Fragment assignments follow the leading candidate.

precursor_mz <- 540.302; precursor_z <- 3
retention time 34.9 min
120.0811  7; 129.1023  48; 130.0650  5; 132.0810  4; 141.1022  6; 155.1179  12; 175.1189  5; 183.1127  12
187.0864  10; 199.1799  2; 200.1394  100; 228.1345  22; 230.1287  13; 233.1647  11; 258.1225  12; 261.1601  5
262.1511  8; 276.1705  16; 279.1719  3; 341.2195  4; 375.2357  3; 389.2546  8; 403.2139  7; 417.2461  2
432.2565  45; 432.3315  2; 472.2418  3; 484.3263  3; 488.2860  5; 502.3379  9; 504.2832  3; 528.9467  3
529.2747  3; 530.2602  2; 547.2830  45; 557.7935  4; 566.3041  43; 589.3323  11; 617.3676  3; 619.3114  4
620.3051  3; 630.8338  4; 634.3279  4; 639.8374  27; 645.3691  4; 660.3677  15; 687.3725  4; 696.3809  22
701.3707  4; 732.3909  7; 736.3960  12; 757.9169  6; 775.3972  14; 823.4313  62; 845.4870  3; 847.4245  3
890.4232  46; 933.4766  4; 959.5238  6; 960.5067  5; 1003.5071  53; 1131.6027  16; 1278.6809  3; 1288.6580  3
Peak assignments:
y1: 175.1189
y2: 262.1511
y3: 375.2357
y4: 432.2565
y5: 547.2830
y6: 660.3677
y7: 775.3972
y8: 890.4232
y9: 1003.5071
y10: 1131.6027
y10^2: 566.3041
y11: 1278.6809
y11^2: 639.8374
y12^2: 696.3809
b2: 228.1345
b3: 341.2195
b4: 488.2860
b8: 959.5238
y5-H2O: 529.2747
y5-NH3: 530.2602
y10-NH3^2: 557.7935
y11-H2O^2: 630.8338
y12-H2O^2: 687.3725
a2: 200.1394
int IF-CO: 233.1647
int IF: 261.1601
int FK: 276.1705
int IFK: 389.2546
int KIDD: 472.2418
int IIFK: 502.3379
int FKID: 504.2832
immonium F: 120.0811
Rank 1: NIIFKIDDIDGISR
Match confidence: firm
Modifications: none
Explained intensity: 67%
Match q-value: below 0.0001
Source protein: Transcriptional regulator, AsnC family (Celly_2979, F0RCR4)
Protein's organism: Cellulophaga lytica
Precursor neutral mass: 1617.884 Da
Order not fixed by the main ion series: N1-I2
Apparently also in the isolation window: AWSFTALER (2+, m/z 540.78): b2 258.1225, y3 417.2461, y5 589.3323, y6 736.3960, y7 823.4313

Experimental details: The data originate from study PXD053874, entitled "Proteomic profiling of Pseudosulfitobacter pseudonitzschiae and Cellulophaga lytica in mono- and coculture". The study covers Cellulophaga lytica and Pseudosulfitobacter pseudonitzschiae. The sample: material: cells from agar colonies; medium: RMAR agar (1.2% agar). Digestion of the proteins employed trypsin. Mass spectrometer: Orbitrap Exploris 480. Fragmentation method: HCD.